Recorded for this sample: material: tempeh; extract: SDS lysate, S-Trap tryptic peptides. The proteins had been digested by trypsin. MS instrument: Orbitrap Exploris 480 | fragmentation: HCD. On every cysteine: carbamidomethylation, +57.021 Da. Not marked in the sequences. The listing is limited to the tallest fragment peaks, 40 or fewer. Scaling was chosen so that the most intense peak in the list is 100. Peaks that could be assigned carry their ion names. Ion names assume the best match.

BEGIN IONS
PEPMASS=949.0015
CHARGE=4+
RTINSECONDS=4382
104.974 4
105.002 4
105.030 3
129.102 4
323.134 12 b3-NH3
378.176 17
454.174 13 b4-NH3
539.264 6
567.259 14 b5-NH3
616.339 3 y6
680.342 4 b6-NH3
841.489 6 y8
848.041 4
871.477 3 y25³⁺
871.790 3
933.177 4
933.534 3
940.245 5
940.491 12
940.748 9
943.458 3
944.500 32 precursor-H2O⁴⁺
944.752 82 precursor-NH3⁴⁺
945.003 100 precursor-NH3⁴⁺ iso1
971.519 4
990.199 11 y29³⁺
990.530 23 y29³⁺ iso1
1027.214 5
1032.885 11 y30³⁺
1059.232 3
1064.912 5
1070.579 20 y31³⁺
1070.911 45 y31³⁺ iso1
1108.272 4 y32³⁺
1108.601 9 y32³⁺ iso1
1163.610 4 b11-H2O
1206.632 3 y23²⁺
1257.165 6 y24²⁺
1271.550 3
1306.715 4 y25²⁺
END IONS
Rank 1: QPNMILQGDAIVTSSGKLQLNKVDENGTPKPSSLGR (prob. 90%)
Modifications: none
Error: -1.9 ppm
Intensity explained: 80%
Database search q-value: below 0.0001
Precursor neutral mass: 3791.977 Da
Order taken from the database: Q1-M4, G8-I11, S14-T28, P29-K30, P31-R36